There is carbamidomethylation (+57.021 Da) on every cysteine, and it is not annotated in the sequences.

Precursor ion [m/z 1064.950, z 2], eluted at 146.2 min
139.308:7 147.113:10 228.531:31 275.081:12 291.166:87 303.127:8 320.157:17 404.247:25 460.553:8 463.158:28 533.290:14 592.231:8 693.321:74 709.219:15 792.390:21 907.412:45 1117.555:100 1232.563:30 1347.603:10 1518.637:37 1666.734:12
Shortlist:
- STNCFGDN[Deamidated]DPIDVCEIGSK (55%)
- STNCFGDNDPIDVCEIGSK with an M+1 precursor (35%)
Deamidation and a 13C precursor both add about 1 Da.
Protein's organism: Homo sapiens
Annotated peaks (top candidate): 1117.555 [y10] | 291.166 [y3] | 693.321 [y6] | 907.412 [y8] | 1232.563 [y11] | 463.158 [b4] | 404.247 [y4] | 792.390 [y7] | 533.290 [y5] | 275.081 [internal NC] | 1666.734 [y15] | 1347.603 [y12] | 147.113 [y1] | 303.127 [b3]

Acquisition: The sample comes from Homo sapiens. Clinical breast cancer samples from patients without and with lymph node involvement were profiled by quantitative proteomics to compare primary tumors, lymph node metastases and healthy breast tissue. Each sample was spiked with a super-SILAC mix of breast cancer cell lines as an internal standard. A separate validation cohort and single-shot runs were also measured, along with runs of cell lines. enzyme=trypsin. Fragmentation | HCD.